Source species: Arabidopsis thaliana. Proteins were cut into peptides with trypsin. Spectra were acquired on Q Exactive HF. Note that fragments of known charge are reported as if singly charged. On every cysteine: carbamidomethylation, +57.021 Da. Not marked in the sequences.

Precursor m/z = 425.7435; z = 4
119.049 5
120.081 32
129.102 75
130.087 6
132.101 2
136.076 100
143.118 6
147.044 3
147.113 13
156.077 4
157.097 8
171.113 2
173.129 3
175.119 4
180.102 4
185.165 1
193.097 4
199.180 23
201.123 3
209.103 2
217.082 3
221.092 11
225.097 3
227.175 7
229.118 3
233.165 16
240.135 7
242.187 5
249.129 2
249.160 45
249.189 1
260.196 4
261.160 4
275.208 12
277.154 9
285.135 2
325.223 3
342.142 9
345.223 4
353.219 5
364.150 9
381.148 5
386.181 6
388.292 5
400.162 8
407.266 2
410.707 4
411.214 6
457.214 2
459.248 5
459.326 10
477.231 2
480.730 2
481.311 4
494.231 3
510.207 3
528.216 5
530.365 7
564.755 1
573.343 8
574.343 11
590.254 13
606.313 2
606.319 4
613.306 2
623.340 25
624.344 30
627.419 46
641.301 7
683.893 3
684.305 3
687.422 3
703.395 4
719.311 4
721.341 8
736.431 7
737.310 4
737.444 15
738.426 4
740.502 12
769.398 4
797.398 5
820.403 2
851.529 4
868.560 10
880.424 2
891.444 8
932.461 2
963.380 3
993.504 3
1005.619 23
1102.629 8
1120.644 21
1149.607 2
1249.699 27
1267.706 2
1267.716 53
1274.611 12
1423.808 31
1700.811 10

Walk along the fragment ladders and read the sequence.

Precursor m/z = 425.7435, charge = 4+, neutral mass = 1698.945 Da.

y ions in order from the C-terminus, measured from water plus a proton (19.018):
y1 147.113: +128.095 = K
y2 275.208: +128.095 = K
y3 388.292: +113.084 = L/I
y4 459.326: +71.034 = A
y5 530.365: +71.039 = A
y6 627.419: +97.054 = P
y7 740.502: +113.083 = L/I
y8 868.560: +128.058 = Q
y9 1005.619: +137.059 = H
y10 1120.644: +115.025 = D
y11 1267.716: +147.072 = F
y? 1423.808: +156.092 = a mass that would fit R, or G + V
From the end of the y ladder to the whole peptide (MH+): 276.14 = a mass that would fit L/I + Y

The steps fix {276.14}{156.092}FDHQLPAALKK, where a mass stands for residues that they leave open. L = Leu or Ile.

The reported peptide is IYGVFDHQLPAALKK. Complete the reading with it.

IY weighs 276.147, for the gap of 276.14.
GV weighs 156.090, for the gap of 156.092.
Total: 1698.946 Da calculated, 1698.945 Da from the precursor.

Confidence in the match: 0.99
Fragment matches: 147.11 is y1; 275.21 is y2; 388.29 is y3; 459.33 is y4; 530.37 is y5; 627.42 is y6; 740.50 is y7; 868.56 is y8; 1005.62 is y9; 1120.64 is y10; 1267.72 is y11; 683.89 is y12^2; 1423.81 is y13; 277.15 is b2; 480.73 is b8^2; 129.10 is y1-H2O; 130.09 is y1-NH3; 851.53 is y8-NH3; 1102.63 is y10-H2O; 1249.70 is y11-H2O; 703.40 is y13-H2O^2; 249.16 is a2; 157.10 is internal-GV; 193.10 is internal-YG-CO; 221.09 is internal-YG; 240.14 is internal-PAA; 242.19 is internal-LK; 353.22 is internal-LPAA; 381.15 is internal-DHQ; 400.16 is internal-FDH; 481.31 is internal-PAALK; 494.23 is internal-DHQL; 528.22 is internal-FDHQ; 120.08 is imm F; 136.08 is imm Y